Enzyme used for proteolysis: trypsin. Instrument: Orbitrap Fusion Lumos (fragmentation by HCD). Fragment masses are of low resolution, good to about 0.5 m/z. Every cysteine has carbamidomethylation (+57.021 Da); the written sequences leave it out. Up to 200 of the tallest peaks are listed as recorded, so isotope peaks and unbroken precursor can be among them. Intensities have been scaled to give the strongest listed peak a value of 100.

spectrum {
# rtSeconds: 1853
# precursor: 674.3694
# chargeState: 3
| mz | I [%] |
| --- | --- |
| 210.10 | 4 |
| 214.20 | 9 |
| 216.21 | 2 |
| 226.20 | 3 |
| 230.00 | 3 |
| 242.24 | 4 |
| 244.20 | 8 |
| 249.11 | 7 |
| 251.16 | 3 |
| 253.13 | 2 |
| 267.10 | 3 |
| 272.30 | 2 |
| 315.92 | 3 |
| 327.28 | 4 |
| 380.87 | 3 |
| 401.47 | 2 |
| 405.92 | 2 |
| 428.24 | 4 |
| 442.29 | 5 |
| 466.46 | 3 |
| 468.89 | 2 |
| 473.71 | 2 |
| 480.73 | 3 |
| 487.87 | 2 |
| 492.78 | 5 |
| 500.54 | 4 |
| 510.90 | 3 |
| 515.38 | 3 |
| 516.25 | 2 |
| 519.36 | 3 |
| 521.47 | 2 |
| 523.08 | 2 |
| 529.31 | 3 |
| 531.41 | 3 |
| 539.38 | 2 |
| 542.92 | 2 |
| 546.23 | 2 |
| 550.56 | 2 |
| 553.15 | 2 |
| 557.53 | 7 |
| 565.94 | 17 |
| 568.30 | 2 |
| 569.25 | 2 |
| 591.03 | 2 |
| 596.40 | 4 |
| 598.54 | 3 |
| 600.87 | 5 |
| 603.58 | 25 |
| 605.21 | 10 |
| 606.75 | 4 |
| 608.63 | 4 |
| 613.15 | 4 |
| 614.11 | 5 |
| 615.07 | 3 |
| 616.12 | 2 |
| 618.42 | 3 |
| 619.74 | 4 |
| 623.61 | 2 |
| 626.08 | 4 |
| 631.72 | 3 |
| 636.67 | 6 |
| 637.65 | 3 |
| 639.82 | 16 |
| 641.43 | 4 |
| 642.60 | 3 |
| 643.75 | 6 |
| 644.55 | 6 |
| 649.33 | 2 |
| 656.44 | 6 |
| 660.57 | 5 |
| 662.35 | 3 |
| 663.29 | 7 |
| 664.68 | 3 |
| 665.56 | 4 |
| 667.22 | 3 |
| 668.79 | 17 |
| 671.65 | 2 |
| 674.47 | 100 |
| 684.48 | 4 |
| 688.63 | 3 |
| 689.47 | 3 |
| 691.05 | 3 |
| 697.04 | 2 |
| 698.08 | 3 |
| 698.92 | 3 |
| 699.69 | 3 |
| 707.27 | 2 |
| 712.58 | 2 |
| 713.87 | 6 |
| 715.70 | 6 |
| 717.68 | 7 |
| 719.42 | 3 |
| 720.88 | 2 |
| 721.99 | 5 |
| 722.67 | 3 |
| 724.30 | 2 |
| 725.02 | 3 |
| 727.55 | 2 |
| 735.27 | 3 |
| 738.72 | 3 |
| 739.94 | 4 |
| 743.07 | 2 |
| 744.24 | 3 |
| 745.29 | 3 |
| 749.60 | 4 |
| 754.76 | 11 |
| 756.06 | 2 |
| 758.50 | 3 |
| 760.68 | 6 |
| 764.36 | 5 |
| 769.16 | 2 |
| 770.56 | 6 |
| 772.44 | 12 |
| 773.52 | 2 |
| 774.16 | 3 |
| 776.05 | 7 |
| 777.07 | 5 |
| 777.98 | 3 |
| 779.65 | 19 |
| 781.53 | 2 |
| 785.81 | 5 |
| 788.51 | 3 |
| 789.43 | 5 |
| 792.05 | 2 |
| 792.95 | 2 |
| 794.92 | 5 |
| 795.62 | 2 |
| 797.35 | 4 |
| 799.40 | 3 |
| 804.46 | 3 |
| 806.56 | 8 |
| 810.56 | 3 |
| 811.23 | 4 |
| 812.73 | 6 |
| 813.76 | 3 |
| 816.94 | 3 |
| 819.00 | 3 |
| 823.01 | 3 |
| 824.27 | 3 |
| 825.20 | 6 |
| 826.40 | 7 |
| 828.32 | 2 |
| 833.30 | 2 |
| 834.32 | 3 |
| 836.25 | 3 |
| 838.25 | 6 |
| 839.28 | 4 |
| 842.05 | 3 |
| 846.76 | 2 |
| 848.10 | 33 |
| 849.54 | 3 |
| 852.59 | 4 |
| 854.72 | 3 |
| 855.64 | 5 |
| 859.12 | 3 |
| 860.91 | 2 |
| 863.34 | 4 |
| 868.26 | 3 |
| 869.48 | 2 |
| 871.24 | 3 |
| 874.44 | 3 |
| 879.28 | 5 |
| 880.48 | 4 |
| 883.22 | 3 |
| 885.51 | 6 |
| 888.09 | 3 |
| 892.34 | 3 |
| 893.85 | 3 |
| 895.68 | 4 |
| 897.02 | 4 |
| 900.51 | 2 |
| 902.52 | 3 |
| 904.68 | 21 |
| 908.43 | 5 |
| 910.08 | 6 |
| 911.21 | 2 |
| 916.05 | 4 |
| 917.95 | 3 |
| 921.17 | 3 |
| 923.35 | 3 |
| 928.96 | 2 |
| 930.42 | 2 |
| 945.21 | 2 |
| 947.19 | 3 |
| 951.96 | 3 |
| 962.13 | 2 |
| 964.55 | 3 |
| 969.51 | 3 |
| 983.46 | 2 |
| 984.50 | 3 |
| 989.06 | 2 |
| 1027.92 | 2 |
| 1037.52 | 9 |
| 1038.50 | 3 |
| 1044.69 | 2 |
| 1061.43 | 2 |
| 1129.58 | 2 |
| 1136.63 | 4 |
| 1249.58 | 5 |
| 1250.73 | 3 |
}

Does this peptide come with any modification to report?
Nope.

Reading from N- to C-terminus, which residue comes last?
Lysine, i.e. K.

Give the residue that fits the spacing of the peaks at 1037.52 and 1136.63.
The spacing of 99.11 matches valine (V), whose residue mass is 99.07.

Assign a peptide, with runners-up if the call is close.
NVIHDSEIEVIKELASPK - high, 99%

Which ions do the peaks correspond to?
m/z 214.20: b2+
m/z 226.20: y2-H2O+
m/z 244.20: y2+
m/z 327.28: b3+
m/z 492.78: y9++
m/z 515.38: y5+
m/z 519.36: b9++
m/z 557.53: y10++
m/z 565.94: y15+++
m/z 603.58: y16+++
m/z 605.21: y11-H2O++ or y11-NH3++
m/z 614.11: y11++
m/z 649.33: b6-NH3+
m/z 689.47: b12++
m/z 721.99: y13++
m/z 772.44: y7+
m/z 773.52: y7+ isotope
m/z 779.65: y14++
m/z 810.56: b14++
m/z 848.10: y15++
m/z 885.51: y8+
m/z 904.68: y16++
m/z 908.43: b8+
m/z 1037.52: b9+
m/z 1038.50: b9+ isotope
m/z 1136.63: b10+
m/z 1249.58: b11+
m/z 1250.73: b11+ isotope